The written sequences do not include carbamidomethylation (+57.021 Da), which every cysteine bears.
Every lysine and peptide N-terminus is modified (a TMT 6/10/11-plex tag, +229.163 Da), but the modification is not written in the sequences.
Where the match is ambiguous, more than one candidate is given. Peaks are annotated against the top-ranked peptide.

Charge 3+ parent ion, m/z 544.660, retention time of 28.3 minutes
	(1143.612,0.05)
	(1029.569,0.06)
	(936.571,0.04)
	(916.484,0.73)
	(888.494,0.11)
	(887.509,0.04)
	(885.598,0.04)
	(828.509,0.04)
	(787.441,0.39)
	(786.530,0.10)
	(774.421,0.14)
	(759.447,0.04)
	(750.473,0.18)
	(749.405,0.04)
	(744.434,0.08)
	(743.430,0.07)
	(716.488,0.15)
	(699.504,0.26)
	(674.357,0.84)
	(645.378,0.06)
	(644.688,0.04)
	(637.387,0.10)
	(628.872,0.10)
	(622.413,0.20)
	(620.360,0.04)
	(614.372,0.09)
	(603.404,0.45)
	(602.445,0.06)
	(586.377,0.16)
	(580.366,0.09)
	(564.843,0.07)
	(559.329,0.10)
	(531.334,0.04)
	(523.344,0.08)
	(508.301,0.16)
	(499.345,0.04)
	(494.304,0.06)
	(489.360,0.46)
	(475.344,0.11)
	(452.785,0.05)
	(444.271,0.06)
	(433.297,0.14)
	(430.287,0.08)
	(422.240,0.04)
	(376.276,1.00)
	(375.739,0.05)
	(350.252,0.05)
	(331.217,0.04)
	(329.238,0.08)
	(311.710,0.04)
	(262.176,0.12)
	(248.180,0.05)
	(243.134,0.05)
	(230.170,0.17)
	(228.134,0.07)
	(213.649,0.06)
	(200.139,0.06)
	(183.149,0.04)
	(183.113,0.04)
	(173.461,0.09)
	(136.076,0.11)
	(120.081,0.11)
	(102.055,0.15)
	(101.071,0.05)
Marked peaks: 376.276: y1+; 489.360: y2+; 603.404: y3+; 716.488: y4+; 331.217: b1+; 430.287: b2+; 559.329: b3+; 674.357: b4+; 787.441: b5+; 916.484: b6+; 1029.569: b7+; 1143.612: b8+; 586.377: y3-NH3+; 828.509: y5-NH3+; 531.334: a3+; 759.447: a5+; 888.494: a6+; 200.139: int LN-CO; 228.134: int LN; 243.134: int LE; 102.055: Imm-E; 230.170: cleaved tag
Peptide: TVEDLELNIK (prob. 99%)
Formula: C67[13C]8H128N14[15N]2O23 | Calculated monoisotopic mass: 1630.9547 Da | Intensity explained: 60% | Protein match: Polyunsaturated fatty acid lipoxygenase ALOX15B (ALOX15B, O15296) | Residues: 166-175

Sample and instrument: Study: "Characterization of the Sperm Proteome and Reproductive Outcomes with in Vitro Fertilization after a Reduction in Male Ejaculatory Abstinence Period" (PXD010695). The sample was sourced from Homo sapiens. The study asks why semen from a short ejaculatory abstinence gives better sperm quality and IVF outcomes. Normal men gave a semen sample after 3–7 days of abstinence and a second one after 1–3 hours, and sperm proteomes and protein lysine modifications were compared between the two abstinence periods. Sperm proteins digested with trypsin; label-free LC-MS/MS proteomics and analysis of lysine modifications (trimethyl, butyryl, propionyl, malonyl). Recorded for this sample: material: sperm from semen; clinical group: normal. Proteins were digested with trypsin. For these measurements the instrument was Orbitrap Fusion and fragmentation was done by HCD.